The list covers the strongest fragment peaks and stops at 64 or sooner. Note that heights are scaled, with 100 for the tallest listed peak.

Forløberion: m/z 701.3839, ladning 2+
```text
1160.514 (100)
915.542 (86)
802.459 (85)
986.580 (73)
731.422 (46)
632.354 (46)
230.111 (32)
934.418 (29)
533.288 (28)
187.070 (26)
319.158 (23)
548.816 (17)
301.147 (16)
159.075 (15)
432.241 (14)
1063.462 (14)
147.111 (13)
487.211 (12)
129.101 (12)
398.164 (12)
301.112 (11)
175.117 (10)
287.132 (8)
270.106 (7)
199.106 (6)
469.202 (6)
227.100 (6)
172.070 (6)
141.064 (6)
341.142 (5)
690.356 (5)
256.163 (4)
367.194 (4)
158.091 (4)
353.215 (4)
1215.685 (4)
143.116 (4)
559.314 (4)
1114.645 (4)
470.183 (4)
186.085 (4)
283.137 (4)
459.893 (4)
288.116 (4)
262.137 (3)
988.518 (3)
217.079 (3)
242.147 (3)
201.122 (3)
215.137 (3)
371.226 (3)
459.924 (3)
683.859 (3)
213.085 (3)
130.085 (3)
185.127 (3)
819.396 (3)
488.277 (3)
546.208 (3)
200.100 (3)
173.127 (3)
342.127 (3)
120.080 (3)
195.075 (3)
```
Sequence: GETQALAVVTLGDK
Reliability: confident
Mods: none
Formula: C60H104N16O22
Monoisotopic mass: 1400.7511 Da
Error: +1.5 ppm
Explained intensity: 69%
Backbone bonds with an ion: 12 of 13
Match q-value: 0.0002
Observed mass: 1400.753 Da
Order not shown by the fragments: G1-E2
Assigned peaks: y9 (915.542) | y8 (802.459) | y10 (986.580) | y7 (731.422) | y6 (632.354) | internal-TQ (230.111) | y5 (533.288) | b2 (187.070) | y3 (319.158) | y11-18^2+ (548.816) | y3-18 (301.147) | a2 (159.075) | y4 (432.241) | y1 (147.111) | b5 (487.211) | y1-18 (129.101) | b4-18 (398.164) | b3-18 (270.106) | b5-18 (469.202) | internal-ALA (256.163) | y12 (1215.685) | y11 (1114.645) | b5-17 (470.183) | b3 (288.116) | y2 (262.137) | internal-VT (201.122) | internal-TL (215.137) | internal-AVVT (371.226) | y1-17 (130.085) | internal-AL (185.127) | internal-QA (200.100) | internal-VT-28 (173.127)

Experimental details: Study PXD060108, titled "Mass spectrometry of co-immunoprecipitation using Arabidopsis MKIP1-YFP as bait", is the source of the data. The specimen is from Arabidopsis thaliana. Co-immunoprecipitation with anti-YFP beads coupled to shotgun proteomics was used to identify proteins bound to the plastid protein MKIP1 in Arabidopsis lines expressing MKIP1-YFP, with untransformed wild-type (Col-0) plants as controls. Three independent experiments with multiple replicate plants were analysed separately. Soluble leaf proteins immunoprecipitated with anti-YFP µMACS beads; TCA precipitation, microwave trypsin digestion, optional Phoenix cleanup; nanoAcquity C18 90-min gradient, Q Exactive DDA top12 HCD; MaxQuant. The sample: strain: Col-0; extract: anti-YFP co-immunoprecipitate. The peptides result from digestion with trypsin. Acquired on Q Exactive. Peaks come from MaxQuant's processed lists, in which most multiply charged fragments are given as 1+.